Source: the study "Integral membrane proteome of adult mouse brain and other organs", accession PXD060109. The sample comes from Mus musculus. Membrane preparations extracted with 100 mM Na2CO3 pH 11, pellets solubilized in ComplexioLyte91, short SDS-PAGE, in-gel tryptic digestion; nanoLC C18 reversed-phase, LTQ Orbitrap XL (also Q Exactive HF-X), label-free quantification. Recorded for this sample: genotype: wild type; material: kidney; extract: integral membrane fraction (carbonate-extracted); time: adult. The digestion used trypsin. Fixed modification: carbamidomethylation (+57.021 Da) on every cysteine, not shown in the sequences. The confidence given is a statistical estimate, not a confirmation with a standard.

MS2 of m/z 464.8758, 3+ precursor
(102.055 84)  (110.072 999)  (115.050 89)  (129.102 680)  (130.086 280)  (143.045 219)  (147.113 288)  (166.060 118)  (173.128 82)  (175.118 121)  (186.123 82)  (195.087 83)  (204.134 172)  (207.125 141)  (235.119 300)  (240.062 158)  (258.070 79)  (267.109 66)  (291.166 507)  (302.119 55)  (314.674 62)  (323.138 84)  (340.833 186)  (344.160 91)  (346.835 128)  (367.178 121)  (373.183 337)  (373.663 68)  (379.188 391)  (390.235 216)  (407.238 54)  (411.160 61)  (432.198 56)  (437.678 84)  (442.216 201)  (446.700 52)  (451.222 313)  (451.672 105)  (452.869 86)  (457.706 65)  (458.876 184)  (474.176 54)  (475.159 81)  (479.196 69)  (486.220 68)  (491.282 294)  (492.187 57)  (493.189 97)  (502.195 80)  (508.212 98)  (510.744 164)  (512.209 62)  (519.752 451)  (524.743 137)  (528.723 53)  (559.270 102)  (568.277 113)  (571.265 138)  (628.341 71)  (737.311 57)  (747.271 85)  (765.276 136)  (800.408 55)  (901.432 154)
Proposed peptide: [Formyl]-NDPHGSEHTVSGK
Reliability: 85%
Also possible: none
Calculated mass: 1391.6066 Da | Measured neutral mass: 1391.606 Da
Matched peaks:
(102.055 84)(E immonium)  (110.072 999)(H immonium)  (115.050 89)(a1)  (129.102 680)(y1-H2O)  (130.086 280)(y1-NH3)  (143.045 219)(b1)  (147.113 288)(y1)  (166.060 118)(?)  (173.128 82)(?)  (175.118 121)(?)  (186.123 82)(y2-H2O)  (195.087 83)(HG internal)  (204.134 172)(y2)  (207.125 141)(PH-CO internal)  (235.119 300)(PH internal)  (240.062 158)(b2-H2O)  (258.070 79)(b2)  (267.109 66)(EH internal)  (291.166 507)(y3)  (302.119 55)(?)  (314.674 62)(y6 2+)  (323.138 84)(?)  (340.833 186)(?)  (344.160 91)(?)  (346.835 128)(y10 3+)  (367.178 121)(?)  (373.183 337)(?)  (373.663 68)(?)  (379.188 391)(y11 3+)  (390.235 216)(y4)  (407.238 54)(?)  (411.160 61)(HGSE internal)  (432.198 56)(?)  (437.678 84)(?)  (442.216 201)(y9-H2O 2+)  (446.700 52)(?)  (451.222 313)(y9 2+)  (451.672 105)(b8 2+)  (452.869 86)(?)  (457.706 65)(?)  (458.876 184)(precursor-H2O 3+)  (474.176 54)(b4-H2O)  (475.159 81)(b4-NH3)  (479.196 69)(?)  (486.220 68)(?)  (491.282 294)(y5)  (492.187 57)(b4)  (493.189 97)(b9-H2O 2+)  (502.195 80)(b9 2+)  (508.212 98)(PHGSE internal)  (510.744 164)(y10-H2O 2+)  (512.209 62)(?)  (519.752 451)(y10 2+)  (524.743 137)(?)  (528.723 53)(?)  (559.270 102)(y11-H2O 2+)  (568.277 113)(y11 2+)  (571.265 138)(?)  (628.341 71)(y6)  (737.311 57)(?)  (747.271 85)(b7-H2O)  (765.276 136)(b7)  (800.408 55)(?)  (901.432 154)(y9)